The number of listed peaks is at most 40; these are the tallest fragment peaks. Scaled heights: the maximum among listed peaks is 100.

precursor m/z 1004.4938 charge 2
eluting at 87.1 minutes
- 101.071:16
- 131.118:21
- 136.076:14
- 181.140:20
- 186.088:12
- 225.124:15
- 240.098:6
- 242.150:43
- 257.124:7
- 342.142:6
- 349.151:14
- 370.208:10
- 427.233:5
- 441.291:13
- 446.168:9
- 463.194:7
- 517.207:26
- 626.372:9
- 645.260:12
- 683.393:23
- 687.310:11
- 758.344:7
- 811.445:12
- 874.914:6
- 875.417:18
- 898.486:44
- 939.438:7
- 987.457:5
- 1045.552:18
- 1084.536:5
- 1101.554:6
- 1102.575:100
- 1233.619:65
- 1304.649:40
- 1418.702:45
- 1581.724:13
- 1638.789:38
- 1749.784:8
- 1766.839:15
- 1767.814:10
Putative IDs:
1. LQQGYNAMGFSQGGQFLR[+6.0201], probability 0.99
Modified residues: a heavy SILAC label on R18
Theoretical neutral mass: 2006.9728 Da
Precursor error: +0.1 ppm
Cleavages seen: 14 of 17
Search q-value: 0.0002
Protein: Palmitoyl-protein thioesterase 1 (PPT1, P50897)
Taxon: Homo sapiens
Measured neutral mass: 2006.973 Da
Residues whose order the peaks leave open: L1-Q2, G14-Q15, F16-L17
Fragment annotation: {"Imm-Q": 101.071, "Imm-Y": 136.076, "y1": 181.140, "int(QG)": 186.088, "b2-NH3": 225.124, "b2": 242.150, "int(QQ)": 257.124, "int(QGY)": 349.151, "b3": 370.208, "b4": 427.233, "y3": 441.291, "int(QGYN)": 463.194, "y5": 626.372, "y6": 683.393, "b6-NH3": 687.310, "b7-NH3": 758.344, "y7": 811.445, "y16-H2O 2+": 874.914, "y16-NH3 2+": 875.417, "y8": 898.486, "y17-NH3 2+": 939.438, "y9": 1045.552, "y10": 1102.575, "y11": 1233.619, "y12": 1304.649, "y13": 1418.702, "y15": 1638.789, "y16": 1766.839}

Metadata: The sample derives from Homo sapiens. Sample details: strain: SNU-1; material: cells; health: stomach cancer; fraction: fraction 7. The enzyme used for digestion was trypsin. The measurements used Q Exactive as the mass spectrometer and HCD for fragmentation.